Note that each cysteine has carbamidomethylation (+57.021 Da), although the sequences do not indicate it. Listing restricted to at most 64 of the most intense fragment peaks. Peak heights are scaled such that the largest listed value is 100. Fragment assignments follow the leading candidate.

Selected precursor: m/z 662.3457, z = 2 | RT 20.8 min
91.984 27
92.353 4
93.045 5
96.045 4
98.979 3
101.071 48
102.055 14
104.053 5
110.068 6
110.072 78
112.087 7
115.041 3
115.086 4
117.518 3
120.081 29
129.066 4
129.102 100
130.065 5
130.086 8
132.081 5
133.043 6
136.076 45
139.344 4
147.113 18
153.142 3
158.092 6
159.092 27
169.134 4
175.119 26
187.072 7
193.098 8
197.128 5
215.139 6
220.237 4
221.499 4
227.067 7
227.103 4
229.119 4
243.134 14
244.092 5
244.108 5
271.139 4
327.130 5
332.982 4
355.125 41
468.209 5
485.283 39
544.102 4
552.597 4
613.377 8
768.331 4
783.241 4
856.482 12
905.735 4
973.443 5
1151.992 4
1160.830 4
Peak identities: Q immonium = 101.071; R-NH3 immonium = 112.087; y1-NH3 = 158.092; W immonium = 159.092; y1 = 175.119; b2 = 227.067; a3 = 327.130; b3 = 355.125; b4 = 468.209; y4 = 485.283; y5 = 613.377; y7 = 856.482
ID: [Gln->pyro-Glu]-QDQLGWKPVNR
Probability correct: 0.99
Monoisotopic mass: 1322.6731 Da
Error: +2.8 ppm
Cleavages seen: 6 of 10
Residues the ladder does not order: Q1-D2, G5-W6, P8-N10

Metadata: Species: Vibrio anguillarum. Protease: trypsin. MS instrument: Q Exactive | fragmentation: HCD.